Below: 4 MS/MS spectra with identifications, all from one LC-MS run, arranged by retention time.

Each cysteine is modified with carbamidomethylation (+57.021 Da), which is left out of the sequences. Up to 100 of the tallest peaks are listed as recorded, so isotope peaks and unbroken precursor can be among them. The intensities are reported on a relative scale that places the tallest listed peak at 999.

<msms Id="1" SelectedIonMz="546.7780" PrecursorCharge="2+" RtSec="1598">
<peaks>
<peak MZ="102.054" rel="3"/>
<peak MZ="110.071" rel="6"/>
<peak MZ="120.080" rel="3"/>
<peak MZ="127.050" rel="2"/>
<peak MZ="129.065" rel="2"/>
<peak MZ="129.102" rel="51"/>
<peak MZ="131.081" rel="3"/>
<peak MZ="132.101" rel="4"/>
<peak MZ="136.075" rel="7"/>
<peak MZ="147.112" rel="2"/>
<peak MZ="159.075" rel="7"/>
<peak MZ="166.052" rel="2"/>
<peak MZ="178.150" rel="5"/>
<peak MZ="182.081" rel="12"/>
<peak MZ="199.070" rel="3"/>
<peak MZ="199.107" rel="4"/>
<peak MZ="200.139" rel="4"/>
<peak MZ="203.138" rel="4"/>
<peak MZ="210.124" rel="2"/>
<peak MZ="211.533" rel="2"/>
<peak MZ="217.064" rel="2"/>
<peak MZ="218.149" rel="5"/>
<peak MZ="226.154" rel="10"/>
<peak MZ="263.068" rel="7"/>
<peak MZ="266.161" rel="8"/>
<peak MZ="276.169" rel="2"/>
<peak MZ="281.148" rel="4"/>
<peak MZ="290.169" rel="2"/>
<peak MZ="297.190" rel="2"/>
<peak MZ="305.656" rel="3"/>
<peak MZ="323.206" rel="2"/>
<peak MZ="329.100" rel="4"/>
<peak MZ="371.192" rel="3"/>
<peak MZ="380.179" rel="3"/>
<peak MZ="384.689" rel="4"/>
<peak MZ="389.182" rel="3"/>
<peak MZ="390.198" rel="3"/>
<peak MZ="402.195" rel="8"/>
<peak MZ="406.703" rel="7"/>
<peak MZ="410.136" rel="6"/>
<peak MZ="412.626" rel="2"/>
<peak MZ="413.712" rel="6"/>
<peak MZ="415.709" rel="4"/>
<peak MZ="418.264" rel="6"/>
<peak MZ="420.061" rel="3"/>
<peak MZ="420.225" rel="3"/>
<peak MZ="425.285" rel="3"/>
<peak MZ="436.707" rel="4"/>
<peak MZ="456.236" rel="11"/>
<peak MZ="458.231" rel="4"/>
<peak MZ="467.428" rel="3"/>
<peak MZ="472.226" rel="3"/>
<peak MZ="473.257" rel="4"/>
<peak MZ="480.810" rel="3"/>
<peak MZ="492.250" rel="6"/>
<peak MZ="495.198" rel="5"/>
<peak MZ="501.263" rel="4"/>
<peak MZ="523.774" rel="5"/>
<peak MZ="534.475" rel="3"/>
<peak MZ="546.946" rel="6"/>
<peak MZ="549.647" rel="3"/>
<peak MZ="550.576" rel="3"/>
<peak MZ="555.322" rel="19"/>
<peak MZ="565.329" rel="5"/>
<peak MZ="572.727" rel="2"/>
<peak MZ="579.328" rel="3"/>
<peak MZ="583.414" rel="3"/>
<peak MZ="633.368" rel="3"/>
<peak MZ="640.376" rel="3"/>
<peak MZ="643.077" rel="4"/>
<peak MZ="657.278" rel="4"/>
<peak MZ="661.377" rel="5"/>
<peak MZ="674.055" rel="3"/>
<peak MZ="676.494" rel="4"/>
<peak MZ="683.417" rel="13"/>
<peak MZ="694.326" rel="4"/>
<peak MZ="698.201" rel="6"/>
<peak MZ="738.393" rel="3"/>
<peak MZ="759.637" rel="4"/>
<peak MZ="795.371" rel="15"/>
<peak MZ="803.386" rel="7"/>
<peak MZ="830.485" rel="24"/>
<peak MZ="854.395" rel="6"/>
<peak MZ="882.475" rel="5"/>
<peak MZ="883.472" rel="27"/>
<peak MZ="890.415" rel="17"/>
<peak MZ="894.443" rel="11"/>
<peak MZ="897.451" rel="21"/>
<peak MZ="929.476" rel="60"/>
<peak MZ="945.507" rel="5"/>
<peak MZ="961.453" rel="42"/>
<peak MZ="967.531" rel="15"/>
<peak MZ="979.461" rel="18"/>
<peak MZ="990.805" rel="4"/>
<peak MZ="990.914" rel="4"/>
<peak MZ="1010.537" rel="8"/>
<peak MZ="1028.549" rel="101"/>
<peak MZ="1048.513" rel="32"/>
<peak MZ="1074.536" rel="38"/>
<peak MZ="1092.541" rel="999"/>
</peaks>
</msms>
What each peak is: y(1) = 132.101, y(2) = 203.138, y(3) = 290.169, y(4) = 418.264, y(5) = 555.322, y(6) = 683.417, y(7) = 830.485, y(8) = 945.507, y(8)^2 = 473.257, b(2) = 263.068, b(3) = 410.136, b(6) = 803.386, b(6)^2 = 402.195, b(7) = 890.415, b(8) = 961.453, b(2)-64 = 199.070, b(5)-18 = 657.278, b(7)-18^2 = 436.707, b(8)-64 = 897.451, b(8)-18^2 = 472.226, precursor = 1092.541, imm. H = 110.071, imm. F = 120.080
Match: M(+15.99)DFKHKSAL
ID confidence: probable
Alternatives: none
PTMs: oxidation on M1; Protein match: Zinc finger and BTB domain-containing protein 6 (ZBTB6, Q15916); Precursor neutral mass: 1091.541 Da

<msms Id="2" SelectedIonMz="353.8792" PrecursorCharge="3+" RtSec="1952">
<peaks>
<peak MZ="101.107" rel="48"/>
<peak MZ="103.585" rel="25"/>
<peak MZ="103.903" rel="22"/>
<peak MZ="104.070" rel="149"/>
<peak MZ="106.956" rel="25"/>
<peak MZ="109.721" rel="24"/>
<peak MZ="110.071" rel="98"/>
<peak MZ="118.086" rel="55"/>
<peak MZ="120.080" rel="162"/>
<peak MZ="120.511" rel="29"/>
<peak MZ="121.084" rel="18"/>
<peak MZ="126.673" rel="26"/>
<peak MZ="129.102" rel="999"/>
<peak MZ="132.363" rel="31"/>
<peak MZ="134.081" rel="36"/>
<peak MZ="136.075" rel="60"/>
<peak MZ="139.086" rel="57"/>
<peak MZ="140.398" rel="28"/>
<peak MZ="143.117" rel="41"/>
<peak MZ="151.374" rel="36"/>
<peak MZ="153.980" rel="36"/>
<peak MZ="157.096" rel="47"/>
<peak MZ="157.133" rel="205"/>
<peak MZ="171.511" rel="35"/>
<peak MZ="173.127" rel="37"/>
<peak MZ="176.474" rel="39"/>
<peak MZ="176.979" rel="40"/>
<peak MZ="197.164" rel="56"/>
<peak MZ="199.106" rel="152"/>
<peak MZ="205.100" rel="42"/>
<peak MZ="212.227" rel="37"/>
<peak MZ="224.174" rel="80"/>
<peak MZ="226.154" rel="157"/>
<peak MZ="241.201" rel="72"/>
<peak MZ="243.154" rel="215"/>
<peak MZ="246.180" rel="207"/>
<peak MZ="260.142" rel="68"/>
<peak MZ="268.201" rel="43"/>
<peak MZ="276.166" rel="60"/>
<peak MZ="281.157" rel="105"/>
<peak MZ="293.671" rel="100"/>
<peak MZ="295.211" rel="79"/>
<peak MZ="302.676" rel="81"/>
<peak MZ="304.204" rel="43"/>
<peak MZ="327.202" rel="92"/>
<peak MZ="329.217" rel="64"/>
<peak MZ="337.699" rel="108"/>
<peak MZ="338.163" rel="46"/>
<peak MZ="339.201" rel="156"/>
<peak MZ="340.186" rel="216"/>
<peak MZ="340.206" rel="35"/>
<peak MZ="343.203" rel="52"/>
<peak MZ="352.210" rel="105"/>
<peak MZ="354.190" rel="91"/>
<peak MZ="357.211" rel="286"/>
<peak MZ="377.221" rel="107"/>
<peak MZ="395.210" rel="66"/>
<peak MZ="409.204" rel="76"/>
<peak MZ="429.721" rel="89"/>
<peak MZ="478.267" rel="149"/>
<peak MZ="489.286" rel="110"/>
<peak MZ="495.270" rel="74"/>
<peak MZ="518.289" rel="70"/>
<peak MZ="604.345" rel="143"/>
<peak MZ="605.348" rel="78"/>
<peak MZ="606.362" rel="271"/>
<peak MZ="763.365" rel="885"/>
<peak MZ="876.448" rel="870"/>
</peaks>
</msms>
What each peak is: y(1) = 118.086, y(2) = 246.180, y(3) = 377.221, y(4) = 478.267, y(5) = 606.362, y(6)^2 = 352.210, b(3) = 357.211, y(6)-18^2 = 343.203, b(2)-18 = 224.174, b(3)-18 = 339.201, b(3)-17 = 340.186, a(1) = 101.107, a(3) = 329.217, int PKT = 327.202, int KTMK = 489.286, b(3)-18 iso1 = 340.206
Match: KLDPKTMKV
ID confidence: confident
Alternatives: none
PTMs: none; Protein match: Cell division cycle and apoptosis regulator protein 1 (CCAR1, Q8IX12); Precursor neutral mass: 1058.616 Da

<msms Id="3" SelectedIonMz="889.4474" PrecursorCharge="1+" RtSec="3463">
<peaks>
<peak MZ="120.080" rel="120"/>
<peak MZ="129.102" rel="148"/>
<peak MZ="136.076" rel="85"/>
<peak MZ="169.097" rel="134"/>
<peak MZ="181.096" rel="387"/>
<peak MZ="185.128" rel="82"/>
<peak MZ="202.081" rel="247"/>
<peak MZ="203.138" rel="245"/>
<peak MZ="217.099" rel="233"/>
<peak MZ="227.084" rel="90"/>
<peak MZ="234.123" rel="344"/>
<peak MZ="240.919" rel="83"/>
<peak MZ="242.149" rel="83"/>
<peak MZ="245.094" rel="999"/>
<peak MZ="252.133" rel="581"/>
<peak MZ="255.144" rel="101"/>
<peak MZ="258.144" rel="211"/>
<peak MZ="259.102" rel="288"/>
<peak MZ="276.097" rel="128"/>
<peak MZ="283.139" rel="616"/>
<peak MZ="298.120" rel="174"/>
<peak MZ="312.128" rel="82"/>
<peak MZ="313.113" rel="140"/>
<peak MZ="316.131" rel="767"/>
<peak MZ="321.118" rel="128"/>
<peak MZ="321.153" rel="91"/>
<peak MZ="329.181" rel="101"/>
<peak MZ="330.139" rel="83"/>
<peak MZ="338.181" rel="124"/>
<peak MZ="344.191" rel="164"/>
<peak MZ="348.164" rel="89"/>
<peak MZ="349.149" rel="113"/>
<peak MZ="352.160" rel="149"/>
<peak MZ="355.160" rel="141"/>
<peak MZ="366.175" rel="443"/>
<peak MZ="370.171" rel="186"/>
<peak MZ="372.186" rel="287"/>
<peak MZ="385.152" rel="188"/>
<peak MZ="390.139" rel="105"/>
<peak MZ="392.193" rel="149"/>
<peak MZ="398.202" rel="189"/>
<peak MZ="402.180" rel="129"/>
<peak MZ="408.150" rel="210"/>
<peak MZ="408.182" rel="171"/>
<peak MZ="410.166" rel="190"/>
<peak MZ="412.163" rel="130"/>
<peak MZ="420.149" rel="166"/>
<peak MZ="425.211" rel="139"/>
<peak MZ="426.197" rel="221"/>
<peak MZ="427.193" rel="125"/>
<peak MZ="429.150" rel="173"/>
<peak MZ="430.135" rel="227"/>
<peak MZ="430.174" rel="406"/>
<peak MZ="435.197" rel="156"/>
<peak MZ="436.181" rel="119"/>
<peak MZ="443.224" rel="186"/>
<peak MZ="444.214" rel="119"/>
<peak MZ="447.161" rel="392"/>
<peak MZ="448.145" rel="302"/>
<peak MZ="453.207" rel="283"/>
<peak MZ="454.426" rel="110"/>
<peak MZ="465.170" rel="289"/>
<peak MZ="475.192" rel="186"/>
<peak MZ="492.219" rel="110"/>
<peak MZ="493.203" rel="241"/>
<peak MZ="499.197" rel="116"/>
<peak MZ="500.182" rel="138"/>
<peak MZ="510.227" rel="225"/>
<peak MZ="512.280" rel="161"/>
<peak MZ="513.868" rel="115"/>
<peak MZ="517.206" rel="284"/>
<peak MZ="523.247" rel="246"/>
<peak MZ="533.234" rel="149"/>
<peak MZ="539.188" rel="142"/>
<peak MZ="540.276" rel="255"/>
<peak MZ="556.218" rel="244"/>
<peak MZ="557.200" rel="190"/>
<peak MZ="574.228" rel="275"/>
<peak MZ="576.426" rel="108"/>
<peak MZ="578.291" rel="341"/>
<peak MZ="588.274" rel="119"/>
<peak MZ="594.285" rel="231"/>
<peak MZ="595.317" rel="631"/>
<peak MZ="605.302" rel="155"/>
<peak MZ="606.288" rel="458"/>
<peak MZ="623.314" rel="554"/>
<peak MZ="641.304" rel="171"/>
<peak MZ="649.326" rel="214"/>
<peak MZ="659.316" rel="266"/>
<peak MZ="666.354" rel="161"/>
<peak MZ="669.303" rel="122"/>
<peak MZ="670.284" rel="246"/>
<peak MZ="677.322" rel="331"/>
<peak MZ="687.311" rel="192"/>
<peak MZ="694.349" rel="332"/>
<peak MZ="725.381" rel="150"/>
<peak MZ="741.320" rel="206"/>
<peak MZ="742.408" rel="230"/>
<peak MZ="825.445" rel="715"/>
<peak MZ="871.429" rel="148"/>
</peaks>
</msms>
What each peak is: y(2) = 203.138, y(8) = 742.408, b(2) = 245.094, b(3) = 316.131, b(4) = 430.174, b(5) = 517.206, b(6) = 574.228, b(7) = 687.311, y(2)-18 = 185.128, y(8)-17 = 725.381, b(2)-64 = 181.096, b(3)-64 = 252.133, b(4)-64 = 366.175, b(4)-18 = 412.163, b(5)-64 = 453.207, b(5)-18 = 499.197, b(5)-17 = 500.182, b(6)-64 = 510.227, b(6)-18 = 556.218, b(6)-17 = 557.200, b(7)-64 = 623.314, b(7)-18 = 669.303, b(7)-17 = 670.284, b(8)-64 = 694.349, b(8)-17 = 741.320, a(2) = 217.099, a(4) = 402.180, a(7) = 659.316, precursor-64 = 825.445, precursor-18 = 871.429, int GLA = 242.149, int SGL = 258.144, int NSG = 259.102, int PAN = 283.139, int SGLA = 329.181, int ANSG = 330.139, int PANS = 370.171, int NSGL = 372.186, int PANSG = 427.193, int PANSGL = 540.276
Match: M(+15.99)PANSGLAL
ID confidence: confident
Alternatives: none
PTMs: oxidation on M1; Protein match: Zinc finger C3H1 domain-containing protein (ZFC3H1, O60293); Precursor neutral mass: 888.440 Da

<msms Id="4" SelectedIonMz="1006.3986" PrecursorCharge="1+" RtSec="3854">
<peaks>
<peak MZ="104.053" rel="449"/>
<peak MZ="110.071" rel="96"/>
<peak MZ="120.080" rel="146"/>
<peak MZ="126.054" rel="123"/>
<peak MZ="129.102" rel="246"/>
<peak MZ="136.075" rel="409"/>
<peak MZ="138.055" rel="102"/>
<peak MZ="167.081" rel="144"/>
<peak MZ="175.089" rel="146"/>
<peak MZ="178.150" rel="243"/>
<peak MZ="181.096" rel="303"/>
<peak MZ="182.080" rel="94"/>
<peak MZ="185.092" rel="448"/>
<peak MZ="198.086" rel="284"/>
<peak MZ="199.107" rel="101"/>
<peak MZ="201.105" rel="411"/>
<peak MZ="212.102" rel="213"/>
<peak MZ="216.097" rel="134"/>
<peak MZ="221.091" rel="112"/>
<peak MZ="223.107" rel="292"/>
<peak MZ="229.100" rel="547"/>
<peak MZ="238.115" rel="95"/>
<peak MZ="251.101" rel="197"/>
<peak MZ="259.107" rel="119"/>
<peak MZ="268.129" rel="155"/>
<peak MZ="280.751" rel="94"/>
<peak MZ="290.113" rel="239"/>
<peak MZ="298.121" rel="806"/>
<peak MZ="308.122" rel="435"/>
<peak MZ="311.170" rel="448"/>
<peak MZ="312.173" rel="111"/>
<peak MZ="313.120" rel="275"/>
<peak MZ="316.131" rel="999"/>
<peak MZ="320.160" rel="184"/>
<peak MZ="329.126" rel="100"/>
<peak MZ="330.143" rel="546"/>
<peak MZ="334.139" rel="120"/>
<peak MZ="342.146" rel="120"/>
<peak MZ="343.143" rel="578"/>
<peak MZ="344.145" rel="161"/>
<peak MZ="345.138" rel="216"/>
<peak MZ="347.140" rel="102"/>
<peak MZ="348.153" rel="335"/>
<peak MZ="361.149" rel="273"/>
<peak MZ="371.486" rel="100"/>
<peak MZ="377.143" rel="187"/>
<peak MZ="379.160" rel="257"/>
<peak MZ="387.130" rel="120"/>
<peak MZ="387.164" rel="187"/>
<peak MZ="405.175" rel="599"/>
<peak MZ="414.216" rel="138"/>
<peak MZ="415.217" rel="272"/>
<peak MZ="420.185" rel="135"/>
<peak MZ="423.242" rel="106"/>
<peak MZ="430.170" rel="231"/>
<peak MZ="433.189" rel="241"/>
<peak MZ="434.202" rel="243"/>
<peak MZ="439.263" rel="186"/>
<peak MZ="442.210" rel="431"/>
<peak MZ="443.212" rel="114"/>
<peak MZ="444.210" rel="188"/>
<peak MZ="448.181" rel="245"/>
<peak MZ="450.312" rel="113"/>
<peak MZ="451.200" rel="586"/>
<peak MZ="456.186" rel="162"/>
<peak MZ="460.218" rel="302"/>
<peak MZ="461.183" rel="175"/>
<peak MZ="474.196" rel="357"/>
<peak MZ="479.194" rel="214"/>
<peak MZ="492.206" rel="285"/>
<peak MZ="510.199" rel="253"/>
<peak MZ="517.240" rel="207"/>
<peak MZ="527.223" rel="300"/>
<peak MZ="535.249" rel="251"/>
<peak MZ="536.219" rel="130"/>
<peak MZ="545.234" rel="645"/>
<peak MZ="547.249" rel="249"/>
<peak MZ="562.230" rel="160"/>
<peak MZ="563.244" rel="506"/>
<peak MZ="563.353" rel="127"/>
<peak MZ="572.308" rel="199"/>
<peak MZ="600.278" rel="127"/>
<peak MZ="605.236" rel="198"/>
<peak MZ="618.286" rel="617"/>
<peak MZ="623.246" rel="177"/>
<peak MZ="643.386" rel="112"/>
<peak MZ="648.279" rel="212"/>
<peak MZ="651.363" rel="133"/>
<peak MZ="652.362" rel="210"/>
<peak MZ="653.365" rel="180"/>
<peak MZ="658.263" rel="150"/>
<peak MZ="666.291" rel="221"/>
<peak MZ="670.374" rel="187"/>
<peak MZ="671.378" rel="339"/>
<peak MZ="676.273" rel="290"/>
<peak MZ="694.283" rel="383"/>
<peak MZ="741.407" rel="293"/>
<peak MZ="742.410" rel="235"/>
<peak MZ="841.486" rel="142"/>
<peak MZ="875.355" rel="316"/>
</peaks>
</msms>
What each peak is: y(1) = 182.080, y(2) = 313.120, y(8) = 875.355, b(2) = 229.100, b(3) = 316.131, b(4) = 479.194, b(5) = 536.219, b(6) = 623.246, b(7) = 694.283, y(5)-18 = 510.199, b(4)-18 = 461.183, b(6)-18 = 605.236, b(7)-18 = 676.273, a(2) = 201.105, a(4) = 451.200, a(7) = 666.291, int GSA-18 = 198.086, int GSA = 216.097, int SAM = 290.113, int SYG = 308.122, int PSY-18 = 330.143, int PSY = 348.153, int YGSA = 379.160, int PSYG = 405.175, int PSYGS = 492.206, int PSYGSA = 563.244, imm. M = 104.053, imm. Y = 136.075
Match: MPSYGSAMY
ID confidence: confident
Alternatives: none
PTMs: none; Protein match: Transcription factor HIVEP3 (HIVEP3, Q5T1R4); Precursor neutral mass: 1005.391 Da

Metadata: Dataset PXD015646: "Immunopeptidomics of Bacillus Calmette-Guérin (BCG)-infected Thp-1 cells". The sample: organism: Homo sapiens infected with Mycobacterium bovis BCG; strain: THP-1; material: macrophage-like cells (PMA-differentiated); treatment: infection with BCG-GFP; extract: HLA class I-bound peptides (W6/32 immunoprecipitation); fraction: pooled odd HPLC fractions. These peptides were analyzed without prior protease digestion. MS used: Orbitrap Fusion Lumos.